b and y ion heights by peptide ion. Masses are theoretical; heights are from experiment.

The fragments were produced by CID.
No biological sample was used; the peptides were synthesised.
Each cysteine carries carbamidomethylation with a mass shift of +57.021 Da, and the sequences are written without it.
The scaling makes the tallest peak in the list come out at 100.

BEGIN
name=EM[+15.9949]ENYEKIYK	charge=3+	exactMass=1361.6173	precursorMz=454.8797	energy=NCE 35
mz,Relative [%],assignment
147.11,10,y1+
212.13,3,y3++
276.18,4,y4++
277.09,6,b2+
310.18,100,y2+
340.70,4,y5++
406.13,6,b3+
422.23,19,y6++
423.26,73,y3+
470.69,6,b7++
479.26,74,y7++
520.17,3,b4+
527.23,5,b8++
543.78,40,y8++
551.36,41,y4+
608.76,9,b9++
617.29,6,y9++
680.40,30,y5+
683.23,7,b5+
812.28,1,b6+
940.37,1,b7+
END

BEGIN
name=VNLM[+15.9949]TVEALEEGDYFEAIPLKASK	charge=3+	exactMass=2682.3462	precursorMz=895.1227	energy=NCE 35
mz,Relative [%],assignment
327.20,3,b3+
433.28,1,y4+
474.24,5,b4+
546.36,1,y5+
575.29,4,b5+
633.86,3,y11++
643.41,24,y6+
674.35,8,b6+
691.37,3,y12++
719.88,5,y13++
756.50,6,y7+
784.40,9,y14++
803.40,6,b7+
827.53,7,y8+
848.93,18,y15++
874.43,16,b8+
905.47,8,y16++
940.99,30,y17++
956.58,7,y9+
987.52,4,b9+
1005.51,100,y18++
1055.04,38,y19++
1103.65,5,y10+
1105.56,84,y20++
1116.56,3,b10+
1179.08,61,y21++
1225.61,2,b22++
1235.62,56,y22++
1245.60,1,b11+
1266.71,3,y11+
1269.13,1,b23++
1292.65,6,y23++
1438.76,1,y13+
1567.80,1,y14+
END

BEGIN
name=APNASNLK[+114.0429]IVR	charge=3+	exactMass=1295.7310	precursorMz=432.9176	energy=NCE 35
mz,Relative [%],assignment
169.10,7,b2+
175.12,15,y1+
274.19,38,y2+
283.14,4,b3+
315.21,37,y4++
354.18,8,b4+
371.75,38,y5++
387.27,100,y3+
441.21,4,b5+
455.74,13,b8++
472.29,11,y7++
507.81,20,y8++
512.28,4,b9++
555.25,21,b6+
561.82,4,b10++
564.83,44,y9++
613.35,18,y10++
629.41,25,y4+
668.34,13,b7+
742.49,3,y5+
910.47,1,b8+
943.57,1,y7+
END

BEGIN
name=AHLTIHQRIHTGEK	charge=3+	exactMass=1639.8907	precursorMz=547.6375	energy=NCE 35
mz,Relative [%],assignment
209.10,17,b2+
212.12,1,b4++
276.16,2,y2+
322.19,7,b3+
423.24,1,b4+
434.22,3,y4+
479.27,1,b8++
484.77,3,y8++
535.81,38,b9++
536.32,25,b5+
553.30,1,y9++
604.34,3,b10++
609.84,5,y10++
654.87,1,b11++
660.36,35,y11++
673.38,2,b6+
683.38,9,b12++
684.37,2,y6+
716.90,100,y12++
747.90,9,b13++
785.43,1,y13++
END

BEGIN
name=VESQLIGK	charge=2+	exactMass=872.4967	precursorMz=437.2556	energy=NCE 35
mz,Relative [%],assignment
204.13,10,y2+
229.12,33,b2+
316.15,2,b3+
317.22,7,y3+
430.30,4,y4+
557.29,3,b5+
558.36,4,y5+
645.39,100,y6+
670.38,8,b6+
727.40,1,b7+
774.44,10,y7+
END

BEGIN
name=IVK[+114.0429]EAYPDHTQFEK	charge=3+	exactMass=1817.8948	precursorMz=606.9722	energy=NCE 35
mz,Relative [%],assignment
213.16,7,b2+
326.67,3,y5++
395.20,12,y6++
423.22,3,y3+
455.30,14,b3+
458.25,3,b7++
501.24,40,y8++
515.76,1,b8++
551.28,1,y4+
582.77,49,y9++
584.34,9,b4+
618.29,8,y10++
652.33,6,y5+
655.38,4,b5+
682.81,24,y11++
698.85,1,b11++
772.38,8,b12++
789.39,7,y6+
803.88,100,y12++
818.44,10,b6+
836.90,7,b13++
853.41,19,y13++
904.42,2,y7+
1001.47,14,y8+
1030.52,2,b8+
1164.53,2,y9+
1235.57,2,y10+
END

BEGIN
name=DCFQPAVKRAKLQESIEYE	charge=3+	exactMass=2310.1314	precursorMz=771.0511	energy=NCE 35
mz,Relative [%],assignment
276.06,8,b2+
311.12,11,y2+
423.13,4,b3+
440.17,2,y3+
551.19,2,b4+
551.78,2,b9++
553.25,1,y4+
640.28,2,y5+
648.24,1,b5+
651.34,2,b11++
683.35,6,y11++
707.88,2,b12++
719.28,1,b6+
747.40,3,y12++
818.35,2,b7+
836.44,8,b14++
879.95,6,b15++
880.98,44,y15++
897.38,1,y7+
936.49,25,b16++
945.01,31,y16++
946.45,6,b8+
1001.01,100,b17++
1010.47,1,y8+
1018.54,42,y17++
1082.55,33,b18++
END

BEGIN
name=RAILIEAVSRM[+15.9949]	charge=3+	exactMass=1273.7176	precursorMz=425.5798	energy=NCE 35
mz,Relative [%],assignment
166.05,19,y1+
171.12,4,b3++
227.66,3,b4++
228.15,1,b2+
254.63,19,y4++
284.20,16,b5++
290.15,31,y5++
322.15,16,y2+
341.23,6,b3+
348.72,41,b6++
354.67,21,y6++
384.24,100,b7++
409.19,92,y3+
411.21,10,y7++
433.78,51,b8++
454.31,36,b4+
477.29,20,b9++
508.25,70,y4+
524.30,2,y9++
555.34,89,b10++
559.82,1,y10++
567.40,43,b5+
579.29,42,y5+
696.44,48,b6+
708.33,12,y6+
767.48,34,b7+
END

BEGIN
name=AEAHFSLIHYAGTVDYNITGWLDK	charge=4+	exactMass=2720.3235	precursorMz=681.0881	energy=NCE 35
mz,Relative [%],assignment
262.14,2,y2+
278.63,2,b5++
360.19,2,y6++
375.22,3,y3+
416.73,3,y7++
473.75,4,y8++
503.76,1,b9++
538.26,4,b15+++
555.28,4,y9++
556.25,1,b5+
561.30,4,y4+
585.29,2,b10++
592.62,5,b16+++
618.32,32,y5+
620.81,3,b11++
630.63,17,b17+++
649.32,3,b12++
662.33,4,y11++
699.84,7,b13++
702.01,43,b19+++
719.37,72,y6+
721.02,7,b20+++
722.70,1,y19+++
741.37,6,y13++
749.38,9,b14++
783.04,6,b21+++
806.89,53,b15++
820.74,8,b22+++
832.46,11,y7+
859.08,5,b23+++
888.42,21,b16++
945.44,100,b17++
946.50,38,y8+
1001.99,7,b18++
1081.02,3,b20++
1174.06,1,b21++
END

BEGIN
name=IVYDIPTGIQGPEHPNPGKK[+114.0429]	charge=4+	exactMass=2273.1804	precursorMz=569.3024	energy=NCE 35
mz,Relative [%],assignment
213.16,22,b2+
261.16,1,y1+
340.85,6,y8+++
373.20,1,y9+++
376.22,2,b3+
377.71,5,y6++
392.20,9,y10+++
434.89,37,y11+++
446.27,2,y3+
472.58,17,y12+++
491.25,12,b4+
510.76,2,y8++
525.27,4,y14+++
543.32,6,y4+
557.63,72,y15+++
559.29,24,y9++
587.80,100,y10++
595.32,5,y16+++
604.33,33,b5+
633.66,3,y17+++
651.83,98,y11++
657.37,3,y5+
688.02,62,y18+++
708.37,6,y12++
721.04,3,y19+++
736.88,7,y13++
754.42,2,y6+
760.89,6,b14++
787.41,6,y14++
802.43,3,b7+
835.93,7,y15++
859.46,23,b8+
972.54,6,b9+
END

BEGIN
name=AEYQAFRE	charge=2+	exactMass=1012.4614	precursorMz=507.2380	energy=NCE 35
mz,Relative [%],assignment
148.06,2,y1+
201.09,29,b2+
304.16,30,y2+
364.15,17,b3+
407.20,100,y6++
433.71,34,b7++
451.23,46,y3+
471.72,5,y7++
492.21,22,b4+
522.27,66,y4+
563.25,24,b5+
650.33,37,y5+
710.31,15,b6+
813.39,69,y6+
866.42,20,b7+
END